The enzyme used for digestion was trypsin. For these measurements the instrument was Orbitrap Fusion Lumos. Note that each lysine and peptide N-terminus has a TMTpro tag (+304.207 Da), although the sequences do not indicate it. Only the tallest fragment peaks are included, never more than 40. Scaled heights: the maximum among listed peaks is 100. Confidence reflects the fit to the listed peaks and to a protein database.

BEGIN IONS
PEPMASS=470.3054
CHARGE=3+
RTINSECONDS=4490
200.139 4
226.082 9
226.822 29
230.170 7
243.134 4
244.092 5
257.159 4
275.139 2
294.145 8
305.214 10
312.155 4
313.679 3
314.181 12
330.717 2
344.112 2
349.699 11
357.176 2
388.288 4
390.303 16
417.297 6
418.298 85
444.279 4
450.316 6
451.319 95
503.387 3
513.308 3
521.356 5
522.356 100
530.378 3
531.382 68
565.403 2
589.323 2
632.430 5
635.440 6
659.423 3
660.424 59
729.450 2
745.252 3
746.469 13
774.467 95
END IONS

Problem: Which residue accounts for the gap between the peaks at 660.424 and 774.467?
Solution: Gap: 114.043 | Match: asparagine (N) | Residue mass: 114.043

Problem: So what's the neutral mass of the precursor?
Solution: 1407.894 Da, i.e. (m/z − 1.00728) × 3.

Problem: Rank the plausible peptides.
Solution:
#1 ILENLAK (very strong)

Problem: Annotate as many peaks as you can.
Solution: y2 at 522.356, y1 at 451.319, b4 at 774.467, b1 at 418.298, b2 at 531.382, b3 at 660.424, a1 at 390.303, a4 at 746.469, tag ion at 305.214, int(EN-H2O) at 226.082, y3 at 635.440, a3 at 632.430, int(EN) at 244.092, int(LE) at 243.134, a2 at 503.387, int(LEN) at 357.176